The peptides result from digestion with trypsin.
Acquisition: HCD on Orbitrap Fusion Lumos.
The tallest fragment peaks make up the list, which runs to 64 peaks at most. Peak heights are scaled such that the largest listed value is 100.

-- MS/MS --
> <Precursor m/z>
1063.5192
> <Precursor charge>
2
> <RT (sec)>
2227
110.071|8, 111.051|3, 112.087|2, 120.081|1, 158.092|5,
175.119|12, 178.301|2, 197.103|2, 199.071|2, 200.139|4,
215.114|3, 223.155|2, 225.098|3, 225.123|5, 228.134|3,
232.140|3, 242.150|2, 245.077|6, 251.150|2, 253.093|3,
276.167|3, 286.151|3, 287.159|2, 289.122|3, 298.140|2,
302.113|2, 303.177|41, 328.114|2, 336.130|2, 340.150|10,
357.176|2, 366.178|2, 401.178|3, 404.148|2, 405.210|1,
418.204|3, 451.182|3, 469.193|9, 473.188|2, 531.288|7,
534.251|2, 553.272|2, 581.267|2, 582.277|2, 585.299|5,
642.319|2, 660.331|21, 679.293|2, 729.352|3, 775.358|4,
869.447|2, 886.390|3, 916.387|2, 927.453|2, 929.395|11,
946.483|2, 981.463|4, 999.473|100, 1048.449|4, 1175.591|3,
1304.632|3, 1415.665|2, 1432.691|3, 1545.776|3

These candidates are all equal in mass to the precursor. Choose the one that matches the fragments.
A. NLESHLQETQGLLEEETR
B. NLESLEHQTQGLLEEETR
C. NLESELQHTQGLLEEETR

The answer is A, NLESHLQETQGLLEEETR. Matches among the b and y ions: 12 for A, 8 for B and 8 for C.

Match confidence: 99%
Annotation: 110.071 -> imm. H, 112.087 -> imm. R-17, 158.092 -> y1-17, 175.119 -> y1, 200.139 -> a2, 228.134 -> b2, 276.167 -> y2, 340.150 -> b3-17, 357.176 -> b3, 405.210 -> y3, 534.251 -> y4, 553.272 -> a5, 581.267 -> b5, 946.483 -> y8, 1175.591 -> y10, 1304.632 -> y11, 1415.665 -> y12-17, 1432.691 -> y12, 1545.776 -> y13